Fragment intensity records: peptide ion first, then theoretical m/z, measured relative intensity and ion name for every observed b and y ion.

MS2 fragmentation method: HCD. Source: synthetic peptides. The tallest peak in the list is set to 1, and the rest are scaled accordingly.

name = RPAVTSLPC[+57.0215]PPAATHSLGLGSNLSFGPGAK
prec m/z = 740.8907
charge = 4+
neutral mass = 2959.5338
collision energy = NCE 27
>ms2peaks
147.113=0.06 "y1"
275.171=0.01 "y3"
288.661=0.02 "y6²⁺"
363.219=0.04 "b7²⁺"
372.224=0.05 "y4"
411.745=0.07 "b8²⁺"
424.267=0.02 "b4"
429.246=0.08 "y5"
489.256=0.01 "y10²⁺"
491.761=0.04 "b9²⁺"
517.767=0.02 "y11²⁺"
525.314=0.02 "b5"
540.287=0.02 "b10²⁺"
576.314=0.09 "y6"
612.346=0.21 "b6"
624.332=0.01 "b12²⁺"
659.362=0.02 "y14²⁺"
660.350=0.24 "y21³⁺"
663.346=0.21 "y7"
713.693=0.03 "y22³⁺"
725.430=0.99 "b7"
746.044=0.27 "y23³⁺"
766.739=0.02 "b23³⁺"
776.430=0.06 "y8"
778.904=0.01 "b15²⁺"
822.420=0.02 "b16²⁺"
857.450=0.04 "y18²⁺"
879.455=0.02 "y27³⁺"
890.473=0.07 "y9"
892.968=0.02 "y19²⁺"
907.473=0.05 "b18²⁺"
941.495=0.19 "y20²⁺"
964.015=0.02 "b19²⁺"
977.505=0.03 "y10"
982.514=0.25 "b9"
990.021=1.00 "y21²⁺"
1034.526=0.07 "y11"
1036.041=0.02 "b21²⁺"
1070.036=0.06 "y22²⁺"
1093.063=0.04 "b22²⁺"
1118.563=0.19 "y23²⁺"
1147.611=0.03 "y12"
1204.632=0.04 "y13"
1317.716=0.02 "y14"

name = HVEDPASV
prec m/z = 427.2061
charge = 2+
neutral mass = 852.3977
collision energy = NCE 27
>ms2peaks
118.086=0.39 "y1"
205.118=0.79 "y2"
237.135=0.32 "b2"
289.632=0.15 "b5²⁺"
325.151=0.02 "b6²⁺"
366.177=0.06 "b3"
368.667=0.06 "b7²⁺"
481.204=1.00 "b4"
578.257=0.31 "b5"
649.294=0.74 "b6"
736.326=0.21 "b7"

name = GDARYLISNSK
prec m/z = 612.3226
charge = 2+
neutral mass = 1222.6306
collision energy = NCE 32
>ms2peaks
147.113=0.10 "y1"
234.145=0.18 "y2"
348.188=0.04 "y3"
400.194=0.04 "b4"
435.220=0.13 "y4"
526.298=1.00 "y9²⁺"
548.304=0.04 "y5"
563.257=0.02 "b5"
661.388=0.01 "y6"
676.341=0.08 "b6"
789.425=0.12 "b7"
824.451=0.02 "y7"
876.457=0.05 "b8"
990.500=0.07 "b9"
1077.532=0.03 "b10"

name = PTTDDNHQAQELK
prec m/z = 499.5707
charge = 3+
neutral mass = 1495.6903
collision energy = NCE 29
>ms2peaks
147.113=0.43 "y1"
199.108=0.28 "b2"
260.197=0.38 "y2"
389.239=0.08 "y3"
391.159=0.06 "b7²⁺"
427.230=0.15 "y7²⁺"
455.188=0.07 "b8²⁺"
484.251=0.24 "y8²⁺"
517.298=0.07 "y4"
530.209=0.16 "b5"
541.765=0.11 "y9²⁺"
554.736=0.11 "b10²⁺"
588.335=0.24 "y5"
599.278=0.17 "y10²⁺"
619.258=0.23 "b11²⁺"
644.252=0.06 "b6"
649.802=0.72 "y11²⁺"
700.326=1.00 "y12²⁺"
716.394=0.20 "y6"
781.311=0.07 "b7"
853.453=0.11 "y7"

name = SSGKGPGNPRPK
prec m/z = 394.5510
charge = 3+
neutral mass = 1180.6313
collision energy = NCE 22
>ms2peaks
175.071=0.23 "b2"
244.166=0.03 "y2"
249.163=0.11 "y4²⁺"
306.185=0.04 "y5²⁺"
343.167=0.05 "b8²⁺"
411.733=0.10 "y8²⁺"
469.744=0.04 "b10²⁺"
475.780=0.06 "y9²⁺"
497.319=0.29 "y4"
504.291=1.00 "y10²⁺"
547.807=0.58 "y11²⁺"
571.283=0.07 "b7"
685.326=0.04 "b8"
765.437=0.03 "y7"
822.458=0.07 "y8"

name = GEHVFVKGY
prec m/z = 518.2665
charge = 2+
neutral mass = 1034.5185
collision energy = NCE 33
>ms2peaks
182.081=0.34 "y1"
187.071=0.05 "b2"
239.103=0.48 "y2"
324.130=1.00 "b3"
367.198=0.64 "y3"
399.219=0.02 "b7²⁺"
423.199=0.54 "b4"
425.235=0.81 "y7²⁺"
427.730=0.12 "b8²⁺"
466.266=0.14 "y4"
489.756=0.03 "y8²⁺"
570.267=0.49 "b5"
613.334=0.31 "y5"
669.336=0.34 "b6"
712.403=0.18 "y6"
797.430=0.02 "b7"
849.462=0.04 "y7"
854.452=0.03 "b8"

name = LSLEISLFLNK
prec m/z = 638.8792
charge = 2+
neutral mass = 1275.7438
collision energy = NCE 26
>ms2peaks
147.113=0.27 "y1"
201.123=0.55 "b2"
261.156=0.29 "y2"
314.207=0.14 "b3"
374.240=0.16 "y3"
443.250=0.56 "b4"
521.308=0.40 "y4"
538.821=0.19 "y9²⁺"
634.392=0.40 "y5"
721.424=1.00 "y6"
756.450=0.14 "b7"
834.508=0.92 "y7"
963.551=0.72 "y8"
1076.635=0.72 "y9"
1163.667=0.51 "y10"